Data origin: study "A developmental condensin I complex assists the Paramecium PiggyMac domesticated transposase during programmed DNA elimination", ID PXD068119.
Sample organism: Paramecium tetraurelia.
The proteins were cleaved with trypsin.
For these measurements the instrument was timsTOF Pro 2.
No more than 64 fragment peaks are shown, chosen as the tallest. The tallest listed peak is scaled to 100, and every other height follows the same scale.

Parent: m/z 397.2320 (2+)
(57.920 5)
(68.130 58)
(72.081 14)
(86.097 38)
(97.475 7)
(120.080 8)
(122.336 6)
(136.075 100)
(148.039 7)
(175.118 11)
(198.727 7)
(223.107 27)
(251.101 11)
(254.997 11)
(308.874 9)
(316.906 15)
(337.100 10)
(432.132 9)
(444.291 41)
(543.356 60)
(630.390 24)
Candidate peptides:
  YSVGIVR, 95%
PTMs: none | Molecular formula: C36H60N10O10 | Calculated monoisotopic mass: 792.4494 Da | Mass error: +0.1 ppm | Matched intensity: 68% | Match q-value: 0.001 | Observed mass: 792.449 Da
Fragment annotation:
175.12 y1+
444.29 y4+
543.36 y5+
630.39 y6+
251.10 b2+
223.11 a2+
72.08 imm. V
86.10 imm. L/I
136.08 imm. Y